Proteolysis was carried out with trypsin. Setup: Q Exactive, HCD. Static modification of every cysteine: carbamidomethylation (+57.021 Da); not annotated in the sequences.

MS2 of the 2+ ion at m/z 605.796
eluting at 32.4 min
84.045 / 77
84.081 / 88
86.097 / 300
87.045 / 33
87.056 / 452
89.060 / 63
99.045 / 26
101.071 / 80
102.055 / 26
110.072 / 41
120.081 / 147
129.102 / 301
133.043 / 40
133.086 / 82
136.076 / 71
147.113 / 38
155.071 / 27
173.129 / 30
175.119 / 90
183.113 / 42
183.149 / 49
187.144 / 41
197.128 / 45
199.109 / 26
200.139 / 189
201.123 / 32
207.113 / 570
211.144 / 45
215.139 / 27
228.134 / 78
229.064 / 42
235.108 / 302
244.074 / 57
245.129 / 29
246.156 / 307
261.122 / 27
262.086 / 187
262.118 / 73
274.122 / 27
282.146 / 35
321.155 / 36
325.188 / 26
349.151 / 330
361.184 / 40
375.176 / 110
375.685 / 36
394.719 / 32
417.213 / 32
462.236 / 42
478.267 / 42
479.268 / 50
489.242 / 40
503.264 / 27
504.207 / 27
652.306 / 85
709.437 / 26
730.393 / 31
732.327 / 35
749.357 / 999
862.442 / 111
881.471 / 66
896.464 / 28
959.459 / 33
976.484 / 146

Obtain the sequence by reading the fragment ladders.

With a charge of 2+, the precursor at m/z 605.796 amounts to 1209.577 Da as a neutral molecule.

Here is the y series, read from the C-terminus and starting from water plus a proton (19.018):
y1 175.119: +156.101 = R
y2 246.156: +71.037 = A
y3 361.184: +115.028 = D
y4 489.242: +128.058 = Q
y5 652.306: +163.064 = Y
y6 749.357: +97.051 = P
y7 862.442: +113.085 = L/I
y8 976.484: +114.042 = N
Difference between MH+ and the last y ion: 234.10 = possibly A + Y, or F + S, or H + P

The b series goes from the N-terminus, and its starting value is a proton (1.007):
b2 235.108: +234.101 = possibly A + Y, or F + S, or H + P
b3 349.151: +114.043 = N
b4 462.236: +113.085 = L/I

Reading, N- to C-terminus: [gap 234.101]NLPYQDAR (unresolved stretches are given as masses). Mass does not tell L from I, so L stands for either.

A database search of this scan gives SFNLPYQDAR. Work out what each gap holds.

SF accounts for the 234.101 gap (calc. 234.100).
The whole peptide comes to 1209.578 Da, against 1209.577 measured.

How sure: 0.99
Peak identities:
175.119,y1
246.156,y2
361.184,y3
489.242,y4
652.306,y5
749.357,y6
862.442,y7
976.484,y8
235.108,b2
349.151,b3
462.236,b4
732.327,y6-NH3
959.459,y8-NH3
207.113,a2
321.155,a3
183.149,LP-CO internal
200.139,NL-CO internal
211.144,LP internal
228.134,NL internal
261.122,PY internal
262.118,FN internal
325.188,NLP internal
504.207,PYQD internal
84.045,immonium Q-NH3
86.097,immonium L/I
87.056,immonium N
101.071,immonium Q
120.081,immonium F
136.076,immonium Y